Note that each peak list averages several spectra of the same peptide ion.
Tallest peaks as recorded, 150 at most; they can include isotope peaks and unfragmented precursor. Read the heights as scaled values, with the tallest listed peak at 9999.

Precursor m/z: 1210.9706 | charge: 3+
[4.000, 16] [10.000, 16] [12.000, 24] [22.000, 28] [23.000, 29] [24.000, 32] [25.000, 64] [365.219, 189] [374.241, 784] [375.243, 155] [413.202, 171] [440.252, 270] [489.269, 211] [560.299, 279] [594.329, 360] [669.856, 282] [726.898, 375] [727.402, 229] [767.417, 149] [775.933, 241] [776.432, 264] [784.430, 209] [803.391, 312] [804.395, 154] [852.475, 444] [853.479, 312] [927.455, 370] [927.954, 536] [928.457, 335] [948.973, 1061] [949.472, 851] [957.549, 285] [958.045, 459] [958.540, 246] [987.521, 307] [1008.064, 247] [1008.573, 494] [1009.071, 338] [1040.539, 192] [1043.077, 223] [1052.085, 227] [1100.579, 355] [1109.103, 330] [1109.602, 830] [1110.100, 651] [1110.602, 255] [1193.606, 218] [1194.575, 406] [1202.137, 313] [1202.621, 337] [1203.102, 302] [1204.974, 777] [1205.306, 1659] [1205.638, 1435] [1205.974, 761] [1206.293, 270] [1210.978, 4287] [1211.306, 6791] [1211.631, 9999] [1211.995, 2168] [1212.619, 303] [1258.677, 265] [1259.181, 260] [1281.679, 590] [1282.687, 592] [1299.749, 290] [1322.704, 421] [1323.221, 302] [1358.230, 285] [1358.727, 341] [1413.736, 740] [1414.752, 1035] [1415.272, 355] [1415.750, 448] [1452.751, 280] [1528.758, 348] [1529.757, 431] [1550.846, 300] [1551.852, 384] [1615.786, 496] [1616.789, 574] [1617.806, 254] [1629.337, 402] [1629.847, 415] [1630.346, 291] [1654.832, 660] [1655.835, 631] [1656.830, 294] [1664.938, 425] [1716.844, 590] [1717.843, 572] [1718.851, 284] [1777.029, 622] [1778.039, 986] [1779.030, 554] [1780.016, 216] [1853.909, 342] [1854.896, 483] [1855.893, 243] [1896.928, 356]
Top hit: VAGEALSRPVVSDGLVLIHTSN[Deamidated]GQ[Deamidated]LQALNEADGAVK (fairly confident, 85%)
Formula: C156H260N44O55
Bond coverage: 17 of 35
Protein's organism: Escherichia coli
Order not shown by the fragments: V1-R8, P9-D13, L15-V16, G23-Q24, N29-E30, G33-K36
Peak identities:
374.241  y(4)+
375.243  y(4)+ isotope
489.269  y(5)+
560.299  y(6)+
669.856  b(14)++
767.417  b(8)-NH3+
775.933  b(16)++
776.432  b(16)++ isotope
784.430  b(8)+
803.391  y(8)+
804.395  y(8)+ isotope
927.954  y(18)++
928.457  y(18)++ isotope
957.549  b(19)++
958.045  b(19)++ isotope
958.540  b(19)++ 2nd isotope
987.521  y(10)+
1008.064  b(20)++
1008.573  b(20)++ isotope
1009.071  b(20)++ 2nd isotope
1043.077  b(21)-NH3++
1100.579  b(22)-NH3++
1109.103  b(22)++
1109.602  b(22)++ isotope
1110.100  b(22)++ 2nd isotope
1110.602  b(22)++ 3rd isotope
1193.606  b(24)-NH3++
1202.137  b(24)++
1202.621  b(24)++ isotope
1204.974  precursor-H2O+++
1205.306  precursor-H2O+++ isotope
1205.638  precursor-H2O+++ 2nd isotope
1205.974  precursor-H2O+++ 3rd isotope
1210.978  precursor+++
1211.306  precursor+++ isotope
1211.631  precursor+++ 2nd isotope
1258.677  b(25)++
1259.181  b(25)++ isotope
1281.679  b(13)+
1282.687  b(13)+ isotope
1322.704  b(26)++
1323.221  b(26)++ isotope
1358.230  b(27)++
1358.727  b(27)++ isotope
1414.752  y(14)+
1415.750  y(14)+ isotope
1529.757  y(15)+
1550.846  b(16)+
1551.852  b(16)+ isotope
1616.789  y(16)+
1617.806  y(16)+ isotope
1629.337  b(32)++
1629.847  b(32)++ isotope
1630.346  b(32)++ 2nd isotope
1777.029  b(18)+
1778.039  b(18)+ isotope
1779.030  b(18)+ 2nd isotope
1780.016  b(18)+ 3rd isotope
1854.896  y(18)+
1855.893  y(18)+ isotope

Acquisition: Source organism: Escherichia coli. These are HCD spectra.